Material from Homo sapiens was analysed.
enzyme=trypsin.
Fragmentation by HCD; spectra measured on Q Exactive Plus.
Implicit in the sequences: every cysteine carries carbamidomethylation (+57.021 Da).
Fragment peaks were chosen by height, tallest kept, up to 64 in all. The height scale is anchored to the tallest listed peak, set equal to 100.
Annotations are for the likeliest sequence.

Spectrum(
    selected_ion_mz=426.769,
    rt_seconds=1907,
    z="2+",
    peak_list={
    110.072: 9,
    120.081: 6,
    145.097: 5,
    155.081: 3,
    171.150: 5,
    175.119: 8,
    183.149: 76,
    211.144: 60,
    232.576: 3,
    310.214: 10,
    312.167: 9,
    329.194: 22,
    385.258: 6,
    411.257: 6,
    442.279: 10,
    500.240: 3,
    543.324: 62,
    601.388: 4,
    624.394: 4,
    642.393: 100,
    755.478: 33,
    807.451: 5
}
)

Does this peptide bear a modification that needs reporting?
None to report.

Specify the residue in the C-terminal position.
Arginine, R.

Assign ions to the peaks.
175.119 -> y1 | 329.194 -> y3 | 442.279 -> y4 | 543.324 -> y5 | 642.393 -> y6 | 755.478 -> y7 | 211.144 -> b2 | 310.214 -> b3 | 411.257 -> b4 | 312.167 -> y3-NH3 | 183.149 -> a2 | 155.081 -> internal PG

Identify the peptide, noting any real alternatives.
PLVTLPGR - 99%

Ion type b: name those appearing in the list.
b2, b3 and b4.

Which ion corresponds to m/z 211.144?
The identity of the m/z 211.144 peak is b2: the first 2 residues (PL), charge 1+.

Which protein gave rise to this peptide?
Isoform 2 of Splicing factor 1 (SF1, Q15637-2), residues 615 to 622 (shared; other genes: 1).